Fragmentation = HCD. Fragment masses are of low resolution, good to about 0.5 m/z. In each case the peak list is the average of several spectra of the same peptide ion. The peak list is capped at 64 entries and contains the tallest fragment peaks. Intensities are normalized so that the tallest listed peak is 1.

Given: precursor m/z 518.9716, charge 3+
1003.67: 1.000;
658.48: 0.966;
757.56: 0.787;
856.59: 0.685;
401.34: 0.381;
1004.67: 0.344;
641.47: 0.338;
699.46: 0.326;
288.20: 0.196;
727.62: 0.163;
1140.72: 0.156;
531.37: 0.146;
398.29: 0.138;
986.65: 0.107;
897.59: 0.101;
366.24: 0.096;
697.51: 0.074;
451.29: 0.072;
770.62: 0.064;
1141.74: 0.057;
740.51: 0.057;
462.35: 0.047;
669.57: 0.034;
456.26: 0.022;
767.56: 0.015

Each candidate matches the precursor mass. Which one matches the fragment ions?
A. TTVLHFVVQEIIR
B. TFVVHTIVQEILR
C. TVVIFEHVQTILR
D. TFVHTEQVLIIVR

Option A. Number of matched b and y ions: 10 for A, 6 for B, 3 for C and 2 for D.

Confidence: high
Peak annotations: y2 288.20 | b4-17 398.29 | y3 401.34 | y5-17 641.47 | y5 658.48 | b6 699.46 | y12^2+ 727.62 | y6-17 740.51 | y6 757.56 | y7 856.59 | b8 897.59 | y8-17 986.65 | y8 1003.67 | y8 13C 1004.67 | y9 1140.72 | y9 13C 1141.74